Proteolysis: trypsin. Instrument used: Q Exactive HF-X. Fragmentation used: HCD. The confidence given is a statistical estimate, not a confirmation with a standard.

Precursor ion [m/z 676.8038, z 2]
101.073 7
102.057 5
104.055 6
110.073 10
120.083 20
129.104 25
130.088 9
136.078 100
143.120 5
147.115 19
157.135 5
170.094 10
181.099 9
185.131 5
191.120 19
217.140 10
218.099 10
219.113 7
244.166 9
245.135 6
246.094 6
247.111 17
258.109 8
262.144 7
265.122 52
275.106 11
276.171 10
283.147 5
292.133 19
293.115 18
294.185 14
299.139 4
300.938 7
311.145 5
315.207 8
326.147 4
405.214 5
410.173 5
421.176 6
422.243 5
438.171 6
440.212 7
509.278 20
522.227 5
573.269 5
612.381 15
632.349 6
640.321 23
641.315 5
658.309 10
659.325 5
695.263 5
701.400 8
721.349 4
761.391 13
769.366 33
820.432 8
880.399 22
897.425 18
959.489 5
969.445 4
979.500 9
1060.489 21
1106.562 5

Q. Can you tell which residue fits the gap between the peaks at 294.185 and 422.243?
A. The separation is 128.058, consistent with glutamine (Q) at residue mass 128.059.

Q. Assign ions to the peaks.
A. Imm-Q at 101.073, a1 at 102.057, Imm-M at 104.055, Imm-F at 120.083, y1-H2O at 129.104, y1-NH3 at 130.088, Imm-Y at 136.078, y1 at 147.115, internal QE at 258.109, a2 at 265.122, b2-H2O at 275.106, internal YQ at 292.133, b2 at 293.115, y2 at 294.185, y3-NH3 at 405.214, internal YQE at 421.176, y3 at 422.243, b3-H2O at 438.171, y7-H2O++ at 440.212, y4 at 509.278, y5 at 640.321, y6 at 769.366, y7-NH3 at 880.399, y7 at 897.425, y8 at 1060.489

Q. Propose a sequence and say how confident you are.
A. EYYQEMSQFK, probability 99%